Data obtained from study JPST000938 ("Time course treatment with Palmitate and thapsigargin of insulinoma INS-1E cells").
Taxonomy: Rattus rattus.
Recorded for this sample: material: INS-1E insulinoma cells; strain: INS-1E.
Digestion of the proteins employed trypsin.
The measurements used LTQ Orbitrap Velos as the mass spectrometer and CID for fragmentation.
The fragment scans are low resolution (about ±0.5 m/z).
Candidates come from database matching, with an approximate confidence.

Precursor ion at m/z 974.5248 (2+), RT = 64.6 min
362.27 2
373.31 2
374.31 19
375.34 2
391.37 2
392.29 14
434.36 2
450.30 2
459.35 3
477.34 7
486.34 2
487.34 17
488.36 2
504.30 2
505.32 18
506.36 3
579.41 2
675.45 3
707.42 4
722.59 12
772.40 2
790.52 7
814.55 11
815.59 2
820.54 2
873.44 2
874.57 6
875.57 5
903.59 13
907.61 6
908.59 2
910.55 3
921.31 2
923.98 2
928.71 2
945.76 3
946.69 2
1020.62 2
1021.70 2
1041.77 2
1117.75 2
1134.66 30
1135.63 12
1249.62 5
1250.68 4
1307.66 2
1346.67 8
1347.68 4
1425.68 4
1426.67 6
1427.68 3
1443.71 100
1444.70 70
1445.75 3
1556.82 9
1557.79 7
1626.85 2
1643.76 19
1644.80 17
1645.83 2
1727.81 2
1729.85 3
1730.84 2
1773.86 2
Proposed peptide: [+304.2054]-SIPPDNLSIQEFQR (0.99)
Formula: C79[13C]7H138N23[15N]O27; Calculated mass: 1947.0368 Da; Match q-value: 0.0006; Order not fixed by the main ion series: Q10-E11, F12-R14
Peaks accounted for:
- b1, 392.29
- y3, 450.30
- a2, 477.34
- b2-H2O, 487.34
- b2-H2O 13C, 488.36
- b2, 505.32
- b2 13C, 506.36
- y5, 707.42
- y12^2+, 722.59
- b5, 814.55
- b5 13C, 815.59
- y6, 820.54
- y7, 907.61
- y7 13C, 908.59
- b6-H2O, 910.55
- y8, 1020.62
- y8 13C, 1021.70
- y9, 1134.66
- y9 13C, 1135.63
- y10, 1249.62
- y10 13C, 1250.68
- y11, 1346.67
- y11 13C, 1347.68
- y12-H2O, 1425.68
- y12-NH3, 1426.67
- y12-NH3 13C, 1427.68
- y12, 1443.71
- y12 13C, 1444.70
- y13, 1556.82
- y13 13C, 1557.79